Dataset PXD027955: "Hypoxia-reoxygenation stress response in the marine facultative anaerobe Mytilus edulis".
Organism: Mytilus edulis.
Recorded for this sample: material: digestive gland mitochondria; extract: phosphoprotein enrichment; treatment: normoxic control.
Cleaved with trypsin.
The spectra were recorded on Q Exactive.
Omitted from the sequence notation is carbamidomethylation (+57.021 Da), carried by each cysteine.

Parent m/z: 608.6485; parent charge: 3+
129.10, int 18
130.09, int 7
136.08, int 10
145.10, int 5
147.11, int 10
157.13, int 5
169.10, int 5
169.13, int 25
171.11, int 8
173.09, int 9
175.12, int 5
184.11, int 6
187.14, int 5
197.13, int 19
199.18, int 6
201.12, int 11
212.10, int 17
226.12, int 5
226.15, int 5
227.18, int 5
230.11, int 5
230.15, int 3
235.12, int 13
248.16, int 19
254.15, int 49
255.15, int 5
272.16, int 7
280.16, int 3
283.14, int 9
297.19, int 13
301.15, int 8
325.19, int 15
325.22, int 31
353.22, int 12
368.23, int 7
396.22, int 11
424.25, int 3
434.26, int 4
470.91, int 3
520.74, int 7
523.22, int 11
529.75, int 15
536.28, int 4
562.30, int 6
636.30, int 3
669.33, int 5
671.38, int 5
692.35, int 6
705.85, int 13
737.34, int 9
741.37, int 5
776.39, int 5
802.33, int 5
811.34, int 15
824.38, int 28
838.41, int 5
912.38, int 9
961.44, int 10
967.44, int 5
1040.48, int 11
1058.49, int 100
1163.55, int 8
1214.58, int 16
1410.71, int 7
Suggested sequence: LGTAAPVGVPHSTLCDTK (almost certain)
Modifications: only the fixed ones
Formula: C78H130N22O26S
Precursor mass error: -0.6 ppm
Share of listed intensity explained: 67%
Bonds covered: 13 of 17
Neutral mass: 1822.924 Da
Order not shown by the fragments: L1-G2, P6-V7, G8-V9, C15-D16
Ions assigned:
  129.10 y1-H2O
  130.09 y1-NH3
  147.11 y1
  169.10 AP internal
  169.13 PV-CO internal
  171.11 b2
  173.09 y3-H2O²⁺
  197.13 PV internal
  212.10 GTA-H2O internal
  230.11 GTA internal
  230.15 y2-H2O
  235.12 PH internal
  248.16 y2
  254.15 b3-H2O
  272.16 b3
  301.15 GTAA internal
  325.19 b4-H2O
  353.22 PVGV internal
  520.74 y9-H2O²⁺
  523.22 y4
  529.75 y9²⁺
  636.30 y5
  705.85 y13²⁺
  737.34 y6
  741.37 y14²⁺
  824.38 y7
  961.44 y8
  1040.48 y9-H2O
  1058.49 y9
  1214.58 y11
  1410.71 y13